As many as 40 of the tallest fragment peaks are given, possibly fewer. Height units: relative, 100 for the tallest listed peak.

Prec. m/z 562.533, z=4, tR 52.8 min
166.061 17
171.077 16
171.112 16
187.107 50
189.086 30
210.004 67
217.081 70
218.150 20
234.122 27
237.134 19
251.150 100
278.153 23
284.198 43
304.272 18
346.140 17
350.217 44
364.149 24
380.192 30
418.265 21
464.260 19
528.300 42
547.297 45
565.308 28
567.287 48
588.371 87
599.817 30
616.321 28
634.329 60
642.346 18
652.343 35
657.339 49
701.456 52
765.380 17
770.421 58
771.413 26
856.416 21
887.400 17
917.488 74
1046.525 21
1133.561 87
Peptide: IHVNTSFTDVSEFLEHLMK - 0.99
Modified residues: none; Elemental formula: C101H155N25O31S; Calculated mass: 2246.1042 Da; Matched intensity: 65%; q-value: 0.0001; Organism: Toxoplasma gondii; Observed mass: 2246.103 Da; Order not fixed by the main ion series: I1-H2, F7-V10, H16-L17, M18-K19
Peak labels:
166.061 17 ?
171.077 16 internal TS-H2O
171.112 16 ?
187.107 50 internal VS
189.086 30 internal TS
210.004 67 ?
217.081 70 internal TD
218.150 20 ?
234.122 27 ?
237.134 19 internal HV
251.150 100 b2
278.153 23 y2
284.198 43 ?
304.272 18 ?
346.140 17 internal FTD-H2O
350.217 44 b3
364.149 24 internal FTD
380.192 30 internal LEH
418.265 21 ?
464.260 19 b4
528.300 42 y4
547.297 45 b5-H2O
565.308 28 b5
567.287 48 y9++
588.371 87 ?
599.817 30 ?
616.321 28 ?
634.329 60 b6-H2O
642.346 18 ?
652.343 35 b6
657.339 49 y5
701.456 52 ?
765.380 17 ?
770.421 58 y6
771.413 26 ?
856.416 21 ?
887.400 17 ?
917.488 74 y7
1046.525 21 y8
1133.561 87 y9

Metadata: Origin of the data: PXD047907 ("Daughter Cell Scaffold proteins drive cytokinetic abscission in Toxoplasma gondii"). The origin of the sample is Toxoplasma gondii GT1. Sample details: material: tachyzoites. Peptides were produced with trypsin as the protease. The instrument in this experiment was Q Exactive.